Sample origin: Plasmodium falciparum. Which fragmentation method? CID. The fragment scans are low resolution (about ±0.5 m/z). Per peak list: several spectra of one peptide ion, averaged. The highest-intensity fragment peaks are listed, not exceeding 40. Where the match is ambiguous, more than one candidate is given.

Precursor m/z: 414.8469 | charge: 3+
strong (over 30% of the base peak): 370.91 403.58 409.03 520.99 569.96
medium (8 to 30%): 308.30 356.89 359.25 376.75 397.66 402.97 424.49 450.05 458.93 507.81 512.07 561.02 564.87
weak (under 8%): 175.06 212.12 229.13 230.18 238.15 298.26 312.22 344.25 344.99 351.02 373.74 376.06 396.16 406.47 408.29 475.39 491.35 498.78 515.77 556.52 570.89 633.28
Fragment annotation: 409.03 prec-H2O^3; 507.81 y8^2; 458.93 y8-H3PO4^2; 308.30 y5-H2O^2; 564.87 y9^2; 424.49 y7^2; 515.77 y9-H3PO4^2; 475.39 y3; 373.74 y6^2; 229.13 b2; 633.28 y5; 396.16 b3; 298.26 b3-H3PO4; 175.06 y1; 312.22 y2
Top candidate: NNS[+79.9663]TLGTYHR, likely, 80% / NNST[+79.9663]LGTYHR, unlikely, 15%
The site of the modification is ambiguous.